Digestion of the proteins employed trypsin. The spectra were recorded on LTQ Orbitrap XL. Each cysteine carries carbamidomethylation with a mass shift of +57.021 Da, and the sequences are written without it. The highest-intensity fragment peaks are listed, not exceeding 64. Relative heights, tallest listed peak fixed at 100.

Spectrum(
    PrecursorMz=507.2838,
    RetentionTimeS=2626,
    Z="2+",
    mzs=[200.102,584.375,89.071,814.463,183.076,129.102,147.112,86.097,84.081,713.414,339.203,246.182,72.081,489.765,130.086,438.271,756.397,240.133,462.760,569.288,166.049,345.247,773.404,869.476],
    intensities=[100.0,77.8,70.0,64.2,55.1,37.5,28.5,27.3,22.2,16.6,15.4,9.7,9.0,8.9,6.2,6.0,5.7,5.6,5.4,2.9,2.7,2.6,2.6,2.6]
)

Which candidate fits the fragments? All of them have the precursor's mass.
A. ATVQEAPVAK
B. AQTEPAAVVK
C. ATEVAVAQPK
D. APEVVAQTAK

Answer: B
The counts of b and y ions that match are 1 for A, 7 for B, 1 for C and 1 for D.

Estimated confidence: 99%
Peak labels:
147.112  y1
246.182  y2
345.247  y3
584.375  y6
713.414  y7
814.463  y8
200.102  b2
129.102  y1-H2O
130.086  y1-NH3
462.760  y9-H2O^2
183.076  b2-NH3
240.133  int PAA
339.203  int PAAV
438.271  int PAAVV
72.081  immonium V
84.081  immonium K-NH3